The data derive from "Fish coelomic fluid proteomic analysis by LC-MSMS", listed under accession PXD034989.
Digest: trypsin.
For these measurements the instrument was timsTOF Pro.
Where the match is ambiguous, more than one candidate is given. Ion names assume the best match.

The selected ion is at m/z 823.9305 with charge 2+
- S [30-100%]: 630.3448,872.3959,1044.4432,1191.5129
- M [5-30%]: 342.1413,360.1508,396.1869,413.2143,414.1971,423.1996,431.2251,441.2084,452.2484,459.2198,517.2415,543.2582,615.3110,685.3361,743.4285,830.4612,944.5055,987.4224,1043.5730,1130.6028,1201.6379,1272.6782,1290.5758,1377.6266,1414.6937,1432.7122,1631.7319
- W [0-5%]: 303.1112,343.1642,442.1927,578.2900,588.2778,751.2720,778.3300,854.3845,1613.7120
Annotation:
y6: 630.3448
y7 +L: 743.4285
y8 +S: 830.4612
y9 +N: 944.5055
y10 +V: 1043.5730
y11 +S: 1130.6028
y12 +A: 1201.6379
y13 +A: 1272.6782
y14 +C(cam): 1432.7122
b5: 517.2415
y14-H2O: 1414.6937
b7-H2O: 685.3361
C(cam)AA internal: 303.1112
Ranked matches:
  TLC(cam)AASVNSLPASIDK, near certain, 99%
Mods: carbamidomethylation on C3; Elemental formula: C69H119N19O25S; Calculated mass: 1645.8345 Da; Precursor error: +7.2 ppm; Bonds covered: 9 of 15; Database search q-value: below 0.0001; Source protein: Uncharacterized protein (LOC116042790, A0A8C9WZR1); Location: 1144-1159; Measured neutral mass: 1645.846 Da; Order not shown by the fragments: T1-L2, P11-K16